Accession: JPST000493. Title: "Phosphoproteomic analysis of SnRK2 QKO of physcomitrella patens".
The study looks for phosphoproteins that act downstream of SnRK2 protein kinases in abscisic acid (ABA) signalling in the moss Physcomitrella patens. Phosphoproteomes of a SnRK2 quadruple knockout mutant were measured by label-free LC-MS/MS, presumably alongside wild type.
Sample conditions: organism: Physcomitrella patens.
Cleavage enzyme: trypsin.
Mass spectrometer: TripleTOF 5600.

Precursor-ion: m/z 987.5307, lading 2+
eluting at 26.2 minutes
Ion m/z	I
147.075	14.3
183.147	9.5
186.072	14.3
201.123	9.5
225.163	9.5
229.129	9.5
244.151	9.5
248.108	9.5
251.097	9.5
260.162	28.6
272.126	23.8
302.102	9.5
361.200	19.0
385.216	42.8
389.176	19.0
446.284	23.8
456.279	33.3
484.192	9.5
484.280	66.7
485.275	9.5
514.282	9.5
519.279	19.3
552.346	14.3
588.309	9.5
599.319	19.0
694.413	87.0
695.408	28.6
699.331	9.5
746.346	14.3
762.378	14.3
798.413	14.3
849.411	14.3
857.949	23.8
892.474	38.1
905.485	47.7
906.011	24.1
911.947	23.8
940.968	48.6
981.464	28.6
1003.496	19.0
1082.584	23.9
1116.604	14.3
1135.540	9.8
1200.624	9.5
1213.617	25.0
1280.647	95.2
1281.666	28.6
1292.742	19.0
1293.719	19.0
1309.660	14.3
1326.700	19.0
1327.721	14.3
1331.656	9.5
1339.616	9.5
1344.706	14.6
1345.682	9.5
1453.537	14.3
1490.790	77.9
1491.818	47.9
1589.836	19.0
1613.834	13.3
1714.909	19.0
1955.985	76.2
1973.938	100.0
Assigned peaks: y1+ at 147.075 | y2+ at 260.162 | b3+ at 272.126 | b4+ at 385.216 | a5+ at 456.279 | b5+ at 484.280 | y5+ at 519.279 | internal PIPQY at 599.319 | b7+ at 694.413 | internal PQYPLY at 762.378 | y8+ at 892.474 | b10+ at 1082.584 | y11+ at 1280.647 | b12+ at 1292.742 | y13+ at 1490.790 | y14+ at 1589.836 | b15+ at 1613.834 | b16+ at 1714.909
Sequence: DGVLVPIPQYPLYSATIQ
Estimated confidence: 99%
Not ruled out: none
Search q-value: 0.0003
Cleavage: one end was not made by the enzyme
Order not fixed by the main ion series: D1-V3, P6-I7, P8-Y10, P11-L12, S14-A15